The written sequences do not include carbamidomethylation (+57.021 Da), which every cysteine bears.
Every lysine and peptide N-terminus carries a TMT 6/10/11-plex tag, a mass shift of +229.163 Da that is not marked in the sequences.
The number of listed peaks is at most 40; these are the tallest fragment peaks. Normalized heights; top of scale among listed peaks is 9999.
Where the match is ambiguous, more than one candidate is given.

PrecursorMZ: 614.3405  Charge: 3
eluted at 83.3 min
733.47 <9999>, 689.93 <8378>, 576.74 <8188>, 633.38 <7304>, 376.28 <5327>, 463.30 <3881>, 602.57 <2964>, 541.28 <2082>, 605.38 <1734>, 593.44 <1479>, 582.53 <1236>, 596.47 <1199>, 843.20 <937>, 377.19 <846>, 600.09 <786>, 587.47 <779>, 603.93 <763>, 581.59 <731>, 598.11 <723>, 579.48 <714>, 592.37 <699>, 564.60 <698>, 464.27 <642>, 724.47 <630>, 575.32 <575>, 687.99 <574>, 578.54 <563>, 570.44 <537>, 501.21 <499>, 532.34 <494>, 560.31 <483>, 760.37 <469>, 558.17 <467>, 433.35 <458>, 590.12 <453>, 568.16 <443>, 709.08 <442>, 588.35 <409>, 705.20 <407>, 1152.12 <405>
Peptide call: TSDGSFQEAIISK
Estimated confidence: high, 99%
Modifications: only the fixed ones
Elemental formula: C75[13C]8H135N17[15N]2O27
Precursor error: +0.7 ppm
Intensity explained: 67%
Bond coverage: 4 of 12
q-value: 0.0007
From protein: AT-rich interactive domain-containing protein 4A (ARID4A, P29374)
Location: 70-82
Organism: Homo sapiens
Measured neutral mass: 1840.000 Da
Residues whose order the peaks leave open: T1-E8, A9-I10
Marked peaks:
- y1, 376.28
- y2, 463.30
- b8^2, 541.28
- b10^2, 633.38
- b11^2, 689.93
- b12^2, 733.47
- b12-H2O^2, 724.47
- y3 or b9^2, 576.74
- y1 13C, 377.19
- y2 13C, 464.27

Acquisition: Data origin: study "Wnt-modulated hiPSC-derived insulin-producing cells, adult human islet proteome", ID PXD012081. Sample from Homo sapiens. Sample conditions: run type: fraction series; material: hiPSC-derived pancreatic endocrine cells and adult pancreatic islets (mixed in TMT pool); extract: basic pH reversed-phase peptide fraction. The peptides come from proteins digested with trypsin. Acquisition: CID on Orbitrap Fusion. Expect fragment mass errors of up to 0.5 m/z.